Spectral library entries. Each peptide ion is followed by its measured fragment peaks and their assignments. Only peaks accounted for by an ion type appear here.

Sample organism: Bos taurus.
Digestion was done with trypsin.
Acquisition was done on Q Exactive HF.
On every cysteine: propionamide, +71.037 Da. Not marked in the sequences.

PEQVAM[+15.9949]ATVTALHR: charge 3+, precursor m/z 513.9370
Masse 110.071 Int. 6 <Imm-H>
Masse 145.097 Int. 6 <int(AT-CO)>
Masse 155.081 Int. 5 <int(AT-H2O)>
Masse 173.092 Int. 4 <int(AT)>
Masse 173.128 Int. 8 <int(TV-CO)>
Masse 175.119 Int. 21 <y1>
Masse 183.112 Int. 3 <int(TV-H2O)>
Masse 199.108 Int. 20 <a2>
Masse 200.139 Int. 5 <int(QV-CO)>
Masse 201.123 Int. 4 <int(TV)>
Masse 213.134 Int. 3 <y3²⁺>
Masse 219.080 Int. 7 <int(AM[+15.9949])>
Masse 227.102 Int. 21 <b2>
Masse 228.134 Int. 4 <int(QV)>
Masse 240.097 Int. 3 <int(EQ-H2O)>
Masse 248.653 Int. 4 <y4²⁺>
Masse 258.109 Int. 3 <int(EQ)>
Masse 295.151 Int. 3 <y2-NH3>
Masse 299.176 Int. 13 <y5²⁺>
Masse 312.178 Int. 15 <y2>
Masse 348.712 Int. 4 <y6²⁺>
Masse 355.161 Int. 23 <b3>
Masse 399.235 Int. 2 <y7²⁺>
Masse 425.261 Int. 21 <y3>
Masse 426.236 Int. 3 <y8-NH3²⁺>
Masse 454.229 Int. 18 <b4>
Masse 496.299 Int. 31 <y4>
Masse 507.932 Int. 3 <precursor-H2O³⁺>
Masse 508.262 Int. 4 <precursor-H2O³⁺ isotope>
Masse 525.266 Int. 27 <b5>
Masse 543.790 Int. 3 <y10²⁺>
Masse 580.321 Int. 4 <y5-NH3>
Masse 597.346 Int. 100 <y5>
Masse 608.301 Int. 6 <b6-CH4SO>
Masse 648.349 Int. 4 <y12-H2O²⁺>
Masse 672.300 Int. 14 <b6>
Masse 696.415 Int. 44 <y6>
Masse 743.339 Int. 8 <b7>
Masse 797.461 Int. 18 <y7>
Masse 826.374 Int. 12 <b8-H2O>
Masse 844.385 Int. 5 <b8>
Masse 850.488 Int. 4 <y8-H2O>
Masse 868.499 Int. 14 <y8>
Masse 1022.574 Int. 3 <y10-CH4SO>
Masse 1086.573 Int. 3 <y10>
Assignment confidence: 99%

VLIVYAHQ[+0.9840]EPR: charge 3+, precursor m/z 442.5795
Masse 102.055 Int. 13 <Imm-E>
Masse 110.072 Int. 12 <Imm-H>
Masse 136.075 Int. 19 <Imm-Y>
Masse 175.119 Int. 21 <y1>
Masse 185.165 Int. 100 <a2>
Masse 213.160 Int. 29 <b2>
Masse 227.176 Int. 9 <int(LI)>
Masse 272.172 Int. 36 <y2>
Masse 334.161 Int. 25 <y5²⁺>
Masse 369.681 Int. 10 <y6²⁺>
Masse 401.217 Int. 12 <y3>
Masse 451.213 Int. 26 <y7²⁺>
Masse 500.749 Int. 20 <y8²⁺>
Masse 530.259 Int. 11 <y4>
Masse 557.289 Int. 12 <y9²⁺>
Masse 667.318 Int. 12 <y5>
Masse 738.355 Int. 15 <y6>
Masse 901.412 Int. 31 <y7>
Assignment confidence: 99%